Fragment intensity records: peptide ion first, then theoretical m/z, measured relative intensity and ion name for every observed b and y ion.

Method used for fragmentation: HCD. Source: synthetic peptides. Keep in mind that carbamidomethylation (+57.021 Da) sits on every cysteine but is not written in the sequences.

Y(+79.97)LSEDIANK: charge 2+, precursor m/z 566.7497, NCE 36
147.113 24 y(1)
261.156 45 y(2)
332.193 46 y(3)
357.121 22 b(2)
444.153 8 b(3)
445.277 24 y(4)
560.304 24 y(5)
689.346 16 y(6)
776.378 100 y(7)
889.463 8 y(8)

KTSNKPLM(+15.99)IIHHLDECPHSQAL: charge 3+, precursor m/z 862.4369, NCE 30
132.102 33 y(1)
230.150 11 b(2)
278.148 11 y(5)²⁺
317.182 11 b(3)
418.230 22 y(4)
431.225 22 b(4)
515.292 33 b(9)²⁺
555.289 33 y(5)
559.320 100 b(5)
640.363 56 b(11)²⁺
652.341 100 y(6)
653.796 78 y(11)²⁺
708.893 56 b(12)²⁺
722.325 33 y(12)²⁺
765.435 33 b(13)²⁺
812.372 22 y(7)
822.948 44 b(14)²⁺
941.415 33 y(8)
967.485 44 b(16)²⁺
1013.995 78 y(17)²⁺
1056.442 44 y(9)
1084.541 22 b(18)²⁺
1128.057 22 b(19)²⁺
1142.660 33 b(10)
1169.526 56 y(10)
1178.580 22 y(20)²⁺
1306.584 22 y(11)

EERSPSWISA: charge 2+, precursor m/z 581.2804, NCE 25
177.087 68 y(2)
290.171 9 y(3)
415.194 2 b(3)
436.698 25 b(7)²⁺
493.241 28 b(8)²⁺
502.226 3 b(4)
536.757 25 b(9)²⁺
563.282 2 y(5)
686.310 12 b(6)
872.390 100 b(7)
903.468 2 y(8)
985.474 88 b(8)